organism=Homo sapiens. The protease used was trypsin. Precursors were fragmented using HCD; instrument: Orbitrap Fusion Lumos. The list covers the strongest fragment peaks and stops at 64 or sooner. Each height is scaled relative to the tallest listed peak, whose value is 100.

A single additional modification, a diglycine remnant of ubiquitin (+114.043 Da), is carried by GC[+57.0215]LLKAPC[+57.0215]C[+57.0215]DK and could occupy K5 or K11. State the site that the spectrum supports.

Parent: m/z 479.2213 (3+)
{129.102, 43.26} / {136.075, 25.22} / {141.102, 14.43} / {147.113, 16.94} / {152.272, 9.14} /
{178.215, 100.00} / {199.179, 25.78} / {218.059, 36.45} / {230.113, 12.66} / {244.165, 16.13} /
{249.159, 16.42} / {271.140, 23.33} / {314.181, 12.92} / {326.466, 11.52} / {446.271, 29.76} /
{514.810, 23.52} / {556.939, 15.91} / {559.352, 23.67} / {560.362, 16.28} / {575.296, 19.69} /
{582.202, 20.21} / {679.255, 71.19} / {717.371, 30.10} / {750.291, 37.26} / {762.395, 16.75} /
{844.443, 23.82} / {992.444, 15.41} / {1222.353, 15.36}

Localized to K5: GC[+57.0215]LLK[+114.0429]APC[+57.0215]C[+57.0215]DK. Fits K5, not K11: y(4) at 582.202, y(5) at 679.255 and y(6) at 750.291.

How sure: 99%
Identified fragments:
mz,ion
679.255,y(5)
129.102,y(1)-H2O
750.291,y(6)
218.059,b(2)
582.202,y(4)
147.113,y(1)
992.444,y(7)